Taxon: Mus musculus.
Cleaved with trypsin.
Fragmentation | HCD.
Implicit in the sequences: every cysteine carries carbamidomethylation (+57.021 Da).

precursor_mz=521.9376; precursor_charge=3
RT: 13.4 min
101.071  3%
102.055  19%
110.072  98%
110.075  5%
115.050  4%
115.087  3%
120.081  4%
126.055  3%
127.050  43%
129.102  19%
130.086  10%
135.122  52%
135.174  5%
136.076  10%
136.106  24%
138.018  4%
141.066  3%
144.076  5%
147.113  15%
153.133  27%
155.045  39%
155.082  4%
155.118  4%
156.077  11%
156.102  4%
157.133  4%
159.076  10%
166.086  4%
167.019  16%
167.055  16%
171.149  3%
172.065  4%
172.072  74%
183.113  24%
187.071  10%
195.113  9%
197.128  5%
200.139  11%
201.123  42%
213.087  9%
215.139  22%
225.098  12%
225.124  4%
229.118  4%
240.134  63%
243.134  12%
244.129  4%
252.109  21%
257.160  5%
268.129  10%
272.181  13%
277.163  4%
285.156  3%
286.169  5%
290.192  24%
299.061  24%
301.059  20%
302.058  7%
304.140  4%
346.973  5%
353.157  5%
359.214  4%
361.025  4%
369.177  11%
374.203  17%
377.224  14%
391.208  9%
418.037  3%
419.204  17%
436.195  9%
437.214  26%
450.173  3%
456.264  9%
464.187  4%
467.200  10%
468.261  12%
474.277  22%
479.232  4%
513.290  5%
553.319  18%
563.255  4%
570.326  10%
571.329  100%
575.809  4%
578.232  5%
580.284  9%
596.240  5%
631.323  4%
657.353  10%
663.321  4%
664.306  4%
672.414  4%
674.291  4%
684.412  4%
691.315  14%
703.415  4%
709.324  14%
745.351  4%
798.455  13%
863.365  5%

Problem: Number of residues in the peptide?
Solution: 14 amino acid residues.

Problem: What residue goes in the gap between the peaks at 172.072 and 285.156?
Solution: Gap: 113.084 | Match: leucine or isoleucine (L/I) | Residue mass: 113.084

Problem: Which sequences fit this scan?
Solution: GNIETNHNLPPSHK(+6), probability 99%

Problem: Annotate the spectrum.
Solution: 102.055 [Imm-E]; 110.072 [Imm-H]; 135.122 [y1-H2O]; 136.106 [y1-NH3]; 144.076 [a2]; 153.133 [y1]; 155.045 [b2-NH3]; 172.072 [b2]; 257.160 [a3]; 268.129 [b3-NH3]; 272.181 [y2-H2O]; 277.163 [y5-H2O 2+]; 285.156 [b3]; 286.169 [y5 2+]; 290.192 [y2]; 353.157 [TNH internal]; 359.214 [y3-H2O]; 377.224 [y3]; 419.204 [PPSH internal]; 456.264 [y4-H2O]; 467.200 [TNHN internal]; 468.261 [y8 2+]; 474.277 [y4]; 553.319 [y5-H2O]; 571.329 [y5]; 575.809 [y10 2+]; 631.323 [y11-H2O 2+]; 684.412 [y6]; 798.455 [y7]; 863.365 [b8-NH3]

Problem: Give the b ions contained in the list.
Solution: b2 and b3.